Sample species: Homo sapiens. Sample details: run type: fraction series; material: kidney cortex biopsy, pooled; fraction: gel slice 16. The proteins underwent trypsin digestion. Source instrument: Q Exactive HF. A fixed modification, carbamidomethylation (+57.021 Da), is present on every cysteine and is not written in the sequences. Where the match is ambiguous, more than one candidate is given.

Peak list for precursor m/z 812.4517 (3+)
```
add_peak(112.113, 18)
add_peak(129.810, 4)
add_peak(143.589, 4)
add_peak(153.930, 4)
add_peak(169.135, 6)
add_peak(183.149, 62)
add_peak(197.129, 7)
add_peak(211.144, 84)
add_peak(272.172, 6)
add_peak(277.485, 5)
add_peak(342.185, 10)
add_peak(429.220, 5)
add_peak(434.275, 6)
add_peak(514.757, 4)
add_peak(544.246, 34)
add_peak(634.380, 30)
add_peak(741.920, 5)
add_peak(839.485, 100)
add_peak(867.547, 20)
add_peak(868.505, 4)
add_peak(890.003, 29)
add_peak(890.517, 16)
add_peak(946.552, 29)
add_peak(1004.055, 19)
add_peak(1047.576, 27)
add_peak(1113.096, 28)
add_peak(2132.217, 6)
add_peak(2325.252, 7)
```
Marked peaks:
| m/z | ion |
|---|---|
| 839.485 | y16++ |
| 211.144 | b2 |
| 183.149 | a2 |
| 544.246 | b5 |
| 634.380 | y12++ |
| 890.003 | y17++ |
| 946.552 | y18++ |
| 1113.096 | y21++ |
| 1047.576 | y20++ |
| 867.547 | y8 |
| 1004.055 | y19++ |
| 112.113 | a1 |
| 342.185 | b3 |
| 197.129 | int. PV |
| 169.135 | int. PV-CO |
| 272.172 | y2 |
| 434.275 | y8++ |
| 429.220 | b4 |
Candidates, best first: {"[+26.0157]-LAMSDLTPVVDAITDALLAARPR": 0.40}
Observed mass: 2434.333 Da